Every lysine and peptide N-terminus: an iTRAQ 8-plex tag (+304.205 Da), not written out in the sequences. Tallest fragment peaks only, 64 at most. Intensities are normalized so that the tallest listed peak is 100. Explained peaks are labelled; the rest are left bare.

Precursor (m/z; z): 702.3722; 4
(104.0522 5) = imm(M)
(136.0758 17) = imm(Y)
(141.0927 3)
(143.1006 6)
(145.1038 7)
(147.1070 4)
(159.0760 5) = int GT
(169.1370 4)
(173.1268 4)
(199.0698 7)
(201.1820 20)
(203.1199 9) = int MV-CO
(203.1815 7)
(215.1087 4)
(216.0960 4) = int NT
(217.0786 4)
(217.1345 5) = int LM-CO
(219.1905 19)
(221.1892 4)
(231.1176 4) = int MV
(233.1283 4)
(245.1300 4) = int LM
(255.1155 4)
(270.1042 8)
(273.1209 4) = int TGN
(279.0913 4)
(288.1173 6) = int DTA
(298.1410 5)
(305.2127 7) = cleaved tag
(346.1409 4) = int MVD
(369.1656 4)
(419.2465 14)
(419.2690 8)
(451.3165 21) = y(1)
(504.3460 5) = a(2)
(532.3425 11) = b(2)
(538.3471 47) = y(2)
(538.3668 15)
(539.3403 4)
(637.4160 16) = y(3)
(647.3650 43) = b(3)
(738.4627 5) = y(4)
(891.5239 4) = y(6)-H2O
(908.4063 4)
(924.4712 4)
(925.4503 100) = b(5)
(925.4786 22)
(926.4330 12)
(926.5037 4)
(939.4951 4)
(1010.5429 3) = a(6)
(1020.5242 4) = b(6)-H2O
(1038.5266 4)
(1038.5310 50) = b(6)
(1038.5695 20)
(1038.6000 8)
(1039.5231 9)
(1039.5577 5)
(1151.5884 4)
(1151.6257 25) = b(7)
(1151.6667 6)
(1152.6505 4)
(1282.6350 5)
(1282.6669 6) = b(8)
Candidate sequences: {"NLDYDLLMVDTAAGTGNTVSK": 0.99}
PTMs: only the fixed ones
Explained intensity: 60%
Protein: Cobalamin biosynthesis protein CobQ (TEU_10145, A0A097QW14)
Residues: 161-181
Measured neutral mass: 2805.460 Da
Stretches of unproven order: N1-L2, Y4-D5, V9-N17

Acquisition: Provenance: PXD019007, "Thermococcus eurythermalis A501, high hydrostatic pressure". Biological source: Thermococcus eurythermalis. Sample details: strain: A501; material: cells; medium: Thermococcales rich medium; genome: CP008887-CP008888. Cleavage enzyme: trypsin. These spectra were measured on TripleTOF 5600.